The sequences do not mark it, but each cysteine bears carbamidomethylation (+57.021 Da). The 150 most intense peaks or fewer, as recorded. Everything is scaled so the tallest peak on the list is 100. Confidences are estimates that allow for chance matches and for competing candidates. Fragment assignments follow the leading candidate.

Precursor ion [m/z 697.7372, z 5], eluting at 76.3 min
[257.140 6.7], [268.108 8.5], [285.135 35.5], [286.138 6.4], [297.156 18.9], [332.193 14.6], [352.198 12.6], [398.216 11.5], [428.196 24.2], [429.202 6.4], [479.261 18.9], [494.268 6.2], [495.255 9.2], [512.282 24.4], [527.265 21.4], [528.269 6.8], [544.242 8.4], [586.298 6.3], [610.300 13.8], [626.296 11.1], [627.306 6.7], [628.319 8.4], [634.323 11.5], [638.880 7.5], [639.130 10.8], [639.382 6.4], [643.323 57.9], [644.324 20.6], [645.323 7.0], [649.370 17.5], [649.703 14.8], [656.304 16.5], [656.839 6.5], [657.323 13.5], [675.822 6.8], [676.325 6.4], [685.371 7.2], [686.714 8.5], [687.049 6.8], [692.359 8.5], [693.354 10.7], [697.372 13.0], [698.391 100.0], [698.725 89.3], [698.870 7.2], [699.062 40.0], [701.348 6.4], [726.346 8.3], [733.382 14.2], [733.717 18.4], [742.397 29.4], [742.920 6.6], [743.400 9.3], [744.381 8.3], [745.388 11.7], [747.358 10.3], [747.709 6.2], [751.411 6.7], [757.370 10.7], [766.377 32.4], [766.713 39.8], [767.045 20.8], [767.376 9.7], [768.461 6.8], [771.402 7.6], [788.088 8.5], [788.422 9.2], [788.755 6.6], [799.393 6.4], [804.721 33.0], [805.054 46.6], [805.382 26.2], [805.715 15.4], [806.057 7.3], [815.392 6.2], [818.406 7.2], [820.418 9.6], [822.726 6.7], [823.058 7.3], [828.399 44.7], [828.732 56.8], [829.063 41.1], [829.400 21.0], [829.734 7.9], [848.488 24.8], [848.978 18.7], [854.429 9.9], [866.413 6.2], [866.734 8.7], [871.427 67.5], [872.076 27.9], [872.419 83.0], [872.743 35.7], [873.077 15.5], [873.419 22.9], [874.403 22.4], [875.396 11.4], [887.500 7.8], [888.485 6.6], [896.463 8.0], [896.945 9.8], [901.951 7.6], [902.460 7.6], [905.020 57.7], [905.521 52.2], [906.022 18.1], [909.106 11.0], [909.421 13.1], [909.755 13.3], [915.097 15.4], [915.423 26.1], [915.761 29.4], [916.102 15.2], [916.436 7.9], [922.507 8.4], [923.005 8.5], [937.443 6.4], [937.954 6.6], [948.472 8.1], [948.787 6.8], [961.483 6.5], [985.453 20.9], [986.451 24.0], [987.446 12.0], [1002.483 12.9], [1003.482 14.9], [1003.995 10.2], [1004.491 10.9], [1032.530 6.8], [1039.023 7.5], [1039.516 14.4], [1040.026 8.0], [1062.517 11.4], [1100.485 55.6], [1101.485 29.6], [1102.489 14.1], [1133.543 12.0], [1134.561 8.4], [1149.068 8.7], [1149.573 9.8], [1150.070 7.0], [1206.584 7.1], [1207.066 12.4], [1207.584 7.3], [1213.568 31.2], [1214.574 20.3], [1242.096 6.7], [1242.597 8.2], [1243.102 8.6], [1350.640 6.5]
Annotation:
- y(3) +GQK, 332.193
- y(4) +F, 479.261
- y(5) +M, 610.300
- y(6) +F, 757.370
- y(8) +NN[+0.9840], 986.451
- y(9) +N, 1100.485
- y(10) +L, 1213.568
- y(11) +H, 1350.640
- y(11)²⁺, 675.822
- y(12)²⁺ +T, 726.346
- y(14)²⁺ +AI, 818.406
- y(15)²⁺ +R, 896.463
- y(17)²⁺ +VD, 1003.482
- y(18)²⁺ +A, 1039.023
- y(19)³⁺ +Y, 747.358
- y(20)²⁺ +G, 1149.068
- y(20)³⁺, 766.377
- y(21)²⁺ +D, 1206.584
- y(21)³⁺, 804.721
- y(22)²⁺ +A, 1242.096
- y(22)³⁺, 828.399
- y(23)³⁺ +M, 872.076
- y(24)³⁺ +E, 915.097
- b(6), 512.282
- b(7) +M, 643.323
- b(8) +V, 742.397
- b(9) +E, 871.427
- b(10) +M, 1002.483
- y(7)-NH3²⁺, 428.196
- b(4)-H2O, 352.198
- b(6)-H2O, 494.268
- b(6)-NH3, 495.255
- b(7)-NH3, 626.296
- b(10)-NH3, 985.453
- int. AVD, 286.138
- int. PGAA, 297.156
- int. PGAAMV, 527.265
- int. PGAAMV 13C, 528.269
- b(7) 13C, 644.324
- b(7) 13C2, 645.323
- y(11)²⁺ 13C, 676.325
- b(8) 13C, 743.400
- y(20)³⁺ 13C, 766.713
- y(20)³⁺ 13C2, 767.045
- y(20)³⁺ 13C3, 767.376
- y(21)³⁺ 13C, 805.054
- y(21)³⁺ 13C2, 805.382
- y(21)³⁺ 13C3, 805.715
- y(22)³⁺ 13C, 828.732
- y(22)³⁺ 13C2, 829.063
- y(22)³⁺ 13C3, 829.400
- y(24)³⁺ 13C, 915.423
- y(24)³⁺ 13C2, 915.761
- y(24)³⁺ 13C3, 916.102
- y(8) 13C, 987.446
- y(18)²⁺ 13C, 1039.516
- y(18)²⁺ 13C2, 1040.026
- y(9) 13C, 1101.485
- y(9) 13C2, 1102.489
- y(20)²⁺ 13C, 1149.573
- y(20)²⁺ 13C2, 1150.070
- y(10) 13C, 1214.574
- y(22)²⁺ 13C, 1242.597
- y(22)²⁺ 13C2, 1243.102
Call: SKPGAAMVEMADGYAVDRAITHLNNN[+0.9840]FMFGQK - leaning; or SKPGAAMVEMADGYAVDRAITHLNN[+0.9840]NFMFGQK - doubtful; or SKPGAAMVEMADGYAVDRAITHLN[+0.9840]NNFMFGQK - doubtful
The peaks do not settle the modification site.
Protein: Heterogeneous nuclear ribonucleoprotein L (HNRNPL, P14866)
Position in protein: 417-448

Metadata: The sample was taken from Homo sapiens. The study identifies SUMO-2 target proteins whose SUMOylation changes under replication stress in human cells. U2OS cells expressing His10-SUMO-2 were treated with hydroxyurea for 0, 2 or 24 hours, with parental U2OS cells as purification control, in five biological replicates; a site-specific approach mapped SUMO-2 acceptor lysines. Experimental condition: strain: U2OS; treatment: hydroxyurea; time: 24 h; extract: His10-SUMO-2 conjugate purification (denaturing). The digesting enzyme was trypsin. The method of fragmentation was HCD.